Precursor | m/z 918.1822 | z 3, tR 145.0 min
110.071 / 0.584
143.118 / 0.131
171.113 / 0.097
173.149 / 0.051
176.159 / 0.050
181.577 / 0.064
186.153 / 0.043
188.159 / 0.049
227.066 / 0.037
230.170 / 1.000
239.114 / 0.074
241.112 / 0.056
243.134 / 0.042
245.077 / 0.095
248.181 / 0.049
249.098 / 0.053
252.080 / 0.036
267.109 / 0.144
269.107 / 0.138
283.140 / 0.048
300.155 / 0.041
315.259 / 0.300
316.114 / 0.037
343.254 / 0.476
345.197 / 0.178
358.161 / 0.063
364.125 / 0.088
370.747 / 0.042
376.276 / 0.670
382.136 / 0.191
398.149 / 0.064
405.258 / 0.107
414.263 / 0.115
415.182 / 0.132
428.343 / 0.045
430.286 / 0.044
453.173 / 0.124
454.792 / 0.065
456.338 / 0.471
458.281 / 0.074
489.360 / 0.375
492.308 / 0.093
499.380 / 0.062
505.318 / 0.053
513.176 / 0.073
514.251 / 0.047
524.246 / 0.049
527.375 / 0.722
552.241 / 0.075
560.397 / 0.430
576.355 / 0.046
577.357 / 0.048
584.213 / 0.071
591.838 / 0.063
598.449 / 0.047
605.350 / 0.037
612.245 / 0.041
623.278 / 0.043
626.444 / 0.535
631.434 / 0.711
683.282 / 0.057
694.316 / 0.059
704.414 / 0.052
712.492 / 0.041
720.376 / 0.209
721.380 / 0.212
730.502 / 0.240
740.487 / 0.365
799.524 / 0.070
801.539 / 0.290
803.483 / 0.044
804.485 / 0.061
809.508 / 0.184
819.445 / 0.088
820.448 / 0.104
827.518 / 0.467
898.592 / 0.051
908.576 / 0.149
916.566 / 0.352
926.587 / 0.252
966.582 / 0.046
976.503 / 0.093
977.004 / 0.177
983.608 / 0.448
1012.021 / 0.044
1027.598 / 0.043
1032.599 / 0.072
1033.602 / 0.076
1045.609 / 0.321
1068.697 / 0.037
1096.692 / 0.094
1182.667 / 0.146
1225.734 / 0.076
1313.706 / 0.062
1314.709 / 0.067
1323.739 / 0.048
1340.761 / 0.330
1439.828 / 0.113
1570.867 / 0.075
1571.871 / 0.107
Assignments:
- 110.071: H immonium
- 143.118: int(AV-28)
- 171.113: int(AV)
- 227.066: int(ED-18)
- 230.170: cleaved tag
- 239.114: int(HE-28)
- 241.112: int(MH-28)
- 243.134: int(LE)
- 245.077: int(ED)
- 249.098: int(HE-18)
- 267.109: int(HE)
- 269.107: int(MH)
- 300.155: int(GLE)
- 315.259: a1
- 316.114: int(EDA)
- 343.254: b1
- 358.161: int(LED)
- 364.125: int(HED-18)
- 376.276: y1
- 382.136: int(HED)
- 398.149: int(MHE)
- 415.182: int(GLED)
- 428.343: a2
- 453.173: int(HEDA)
- 456.338: b2
- 489.360: y2
- 499.380: a3
- 513.176: int(MHED)
- 527.375: b3
- 560.397: y3
- 591.838: y9(2+)
- 598.449: a4
- 626.444: b4
- 631.434: y4
- 712.492: a5
- 730.502: y5
- 740.487: b5
- 799.524: a6
- 801.539: y6
- 809.508: b6-18
- 827.518: b6
- 898.592: a7
- 908.576: b7-18
- 916.566: y7
- 926.587: b7
- 966.582: b8-17
- 976.503: b16(2+)
- 977.004: b16(2+)+i
- 983.608: b8
- 1012.021: b17(2+)
- 1027.598: y8-18
- 1045.609: y8
- 1068.697: a9
- 1096.692: b9
- 1182.667: y9
- 1225.734: b10
- 1313.706: y10
- 1314.709: y10+i
- 1323.739: b11-17
- 1340.761: b11
- 1439.828: b12
- 1570.867: b13
- 1571.871: b13+i
Call: (+229.16)-ILAVNSVGLEDVMHEDAVAALK(+229.16)
Probability correct: 0.99
Close rivals: n/a
Elemental formula: C116[13C]8H208N28[15N]2O37S
Calculated mass: 2751.5246 Da
Intensity explained: 83%
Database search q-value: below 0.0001
Observed mass: 2751.525 Da
Order not shown by the fragments: none

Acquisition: Species: Mus musculus. The sample: strain: C57BL/6J background; material: hippocampus; time: postnatal day 20; extract: total proteome (phospho-enrichment flow-through), high-pH reversed-phase fraction; tmt mix: 5 control and 5 Ndr1/2 double knockout hippocampi; fraction: high-pH fraction 4. Cleavage enzyme: trypsin. Fragmentation by HCD; spectra measured on Orbitrap Eclipse.